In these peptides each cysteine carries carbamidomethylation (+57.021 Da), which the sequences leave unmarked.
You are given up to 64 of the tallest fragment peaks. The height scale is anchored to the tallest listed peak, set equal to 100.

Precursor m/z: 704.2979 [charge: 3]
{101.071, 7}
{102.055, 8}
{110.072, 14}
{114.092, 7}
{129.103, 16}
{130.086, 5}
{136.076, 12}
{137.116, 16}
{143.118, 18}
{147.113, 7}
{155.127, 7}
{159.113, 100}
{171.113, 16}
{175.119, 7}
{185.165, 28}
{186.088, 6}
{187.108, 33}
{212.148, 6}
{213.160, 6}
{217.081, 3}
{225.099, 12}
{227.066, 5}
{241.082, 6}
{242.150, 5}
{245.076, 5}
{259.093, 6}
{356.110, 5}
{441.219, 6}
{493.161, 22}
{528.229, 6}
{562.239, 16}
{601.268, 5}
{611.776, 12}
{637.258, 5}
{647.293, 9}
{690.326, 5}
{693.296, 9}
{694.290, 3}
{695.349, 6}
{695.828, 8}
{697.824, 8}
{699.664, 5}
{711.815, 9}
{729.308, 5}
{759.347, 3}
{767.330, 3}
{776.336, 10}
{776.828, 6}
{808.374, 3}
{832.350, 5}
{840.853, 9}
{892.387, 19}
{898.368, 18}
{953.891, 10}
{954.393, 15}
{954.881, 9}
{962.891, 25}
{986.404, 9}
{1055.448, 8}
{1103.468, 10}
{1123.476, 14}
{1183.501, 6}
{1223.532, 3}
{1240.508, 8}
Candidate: SVEDEEEAVHEQCQHER (prob. 0.99)
Modified residues: only the fixed ones; Formula: C83H127N27O36S; Share of listed intensity explained: 58%; Bond coverage: 12 of 16; Organism: Homo sapiens
Peak labels: 159.113 a2 | 187.108 b2 | 962.891 y15^2 | 143.118 int. AV-28 | 898.368 y14^2 | 562.239 y8^2 | 171.113 int. AV | 954.393 y15-17^2 | 110.072 imm. H | 1123.476 y8 | 611.776 y9^2 | 776.336 y12^2 | 953.891 y15-18^2 | 840.853 y13^2 | 711.815 y11^2 | 647.293 y10^2 | 986.404 y7 | 102.055 imm. E | 175.119 y1 | 101.071 imm. Q | 259.093 int. EE | 241.082 int. EE-18 | 441.219 y3 | 729.308 y5 | 832.350 y13-17^2 | 245.076 int. ED | 227.066 int. ED-18 | 767.330 y12-18^2 | 217.081 int. ED-28

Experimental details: Species: Homo sapiens. Experimental condition: material: formalin-fixed paraffin-embedded tumor tissue; clinical group: diffuse large B-cell lymphoma; mixed: patient tumor and super-SILAC cell line standard; extract: tryptic peptides, strong anion exchange fractionation. The spectra were recorded with HCD fragmentation.